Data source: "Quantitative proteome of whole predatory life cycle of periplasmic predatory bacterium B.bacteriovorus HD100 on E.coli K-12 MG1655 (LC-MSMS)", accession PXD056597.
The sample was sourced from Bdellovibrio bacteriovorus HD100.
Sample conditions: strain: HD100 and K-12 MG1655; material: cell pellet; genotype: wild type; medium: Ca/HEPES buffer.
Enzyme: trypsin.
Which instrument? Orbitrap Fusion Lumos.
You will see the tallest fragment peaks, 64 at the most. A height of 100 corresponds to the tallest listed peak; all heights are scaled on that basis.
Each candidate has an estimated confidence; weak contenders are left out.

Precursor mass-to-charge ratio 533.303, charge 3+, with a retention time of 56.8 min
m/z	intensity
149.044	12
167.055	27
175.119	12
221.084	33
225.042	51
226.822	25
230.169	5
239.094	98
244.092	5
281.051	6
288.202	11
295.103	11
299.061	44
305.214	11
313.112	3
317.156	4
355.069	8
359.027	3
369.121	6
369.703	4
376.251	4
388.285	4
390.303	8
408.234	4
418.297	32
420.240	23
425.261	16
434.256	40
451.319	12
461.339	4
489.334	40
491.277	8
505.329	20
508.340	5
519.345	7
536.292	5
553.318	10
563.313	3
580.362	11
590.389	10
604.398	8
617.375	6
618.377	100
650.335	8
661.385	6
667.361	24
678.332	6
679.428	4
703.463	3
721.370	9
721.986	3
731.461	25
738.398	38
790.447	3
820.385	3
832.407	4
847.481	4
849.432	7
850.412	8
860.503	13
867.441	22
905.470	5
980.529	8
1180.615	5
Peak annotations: [(175.119, "y1 +R"), (288.202, "y2 +L"), (425.261, "y3 +H"), (553.318, "y4 +Q"), (667.361, "y5 +N"), (738.398, "y6 +A"), (369.703, "y6(2+)"), (867.441, "y7 +E"), (980.529, "y8 +L"), (418.297, "b1 +[+304.2071]-L"), (489.334, "b2 +A"), (618.377, "b3 +E"), (731.461, "b4 +L"), (860.503, "b5 +E"), (408.234, "y3-NH3"), (536.292, "y4-NH3"), (650.335, "y5-NH3"), (721.370, "y6-NH3"), (849.432, "y7-H2O"), (850.412, "y7-NH3"), (390.303, "a1"), (461.339, "a2"), (703.463, "a4"), (305.214, "cleaved tag")]
Candidates, best first:
#1 [+304.2071]-LAELEANQHLR: 0.99
Modified residues: a TMTpro tag on the N-terminus
Formula: C63[13C]7H117N19[15N]2O21
Bonds covered: 10 of 10
Protein: Putative outer membrane protein (Bd0494, Q6MQH3)
Taxon: Bdellovibrio bacteriovorus
Observed mass: 1596.887 Da
Order not fixed by the main ion series: none